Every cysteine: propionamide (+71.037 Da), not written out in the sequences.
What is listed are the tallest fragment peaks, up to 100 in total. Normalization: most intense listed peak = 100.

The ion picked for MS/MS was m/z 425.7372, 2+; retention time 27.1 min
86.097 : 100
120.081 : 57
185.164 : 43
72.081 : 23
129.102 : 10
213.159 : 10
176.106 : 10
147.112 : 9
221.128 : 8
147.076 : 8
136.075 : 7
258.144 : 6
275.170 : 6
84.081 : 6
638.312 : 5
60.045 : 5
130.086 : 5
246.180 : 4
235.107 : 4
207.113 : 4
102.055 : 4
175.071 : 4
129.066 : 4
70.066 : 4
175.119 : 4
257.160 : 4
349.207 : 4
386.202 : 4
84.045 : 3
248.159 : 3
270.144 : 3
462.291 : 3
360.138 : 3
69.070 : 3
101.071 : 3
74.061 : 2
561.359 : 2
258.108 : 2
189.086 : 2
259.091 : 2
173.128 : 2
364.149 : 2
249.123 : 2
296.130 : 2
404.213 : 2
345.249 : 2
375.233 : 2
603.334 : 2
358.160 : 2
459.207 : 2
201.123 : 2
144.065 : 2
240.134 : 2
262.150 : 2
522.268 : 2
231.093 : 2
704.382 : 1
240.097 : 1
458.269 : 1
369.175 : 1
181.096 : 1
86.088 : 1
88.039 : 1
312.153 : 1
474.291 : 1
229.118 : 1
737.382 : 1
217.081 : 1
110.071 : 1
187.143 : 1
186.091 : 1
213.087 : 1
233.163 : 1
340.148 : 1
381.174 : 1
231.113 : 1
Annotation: 60.045 = immonium S, 72.081 = immonium V, 84.045 = immonium E-H2O, 84.081 = immonium K-NH3, 86.097 = immonium L/I, 101.071 = immonium Q, 102.055 = immonium E, 120.081 = immonium F, 129.102 = y1-H2O, 130.086 = y1-NH3, 147.112 = y1, 185.164 = a2, 207.113 = internal SF-CO, 213.159 = b2, 235.107 = internal SF, 240.097 = internal EQ-H2O, 257.160 = y2-H2O, 258.108 = internal EQ, 258.144 = y2-NH3, 275.170 = y2, 364.149 = internal SFE, 386.202 = y3-H2O, 404.213 = y3, 638.312 = y5, 737.382 = y6
Putative peptide: IVSFEQK
Conf.: weak, 60%
Neutral mass: 849.460 Da

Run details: The sample was sourced from Homo sapiens. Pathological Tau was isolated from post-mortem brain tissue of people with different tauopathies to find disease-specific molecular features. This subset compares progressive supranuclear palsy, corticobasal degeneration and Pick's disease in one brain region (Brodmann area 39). Brain homogenised, sarkosyl-insoluble fraction isolated, FASP digestion with trypsin, C18 desalting; nanoLC (120 min gradient, C18) on Q Exactive, label-free DDA with HCD. Conditions of this sample: material: brain tissue, Brodmann area 39; extract: sarkosyl-insoluble fraction; clinical group: corticobasal degeneration. Digestion enzyme: trypsin. Spectra from Q Exactive HF, fragmentation method HCD.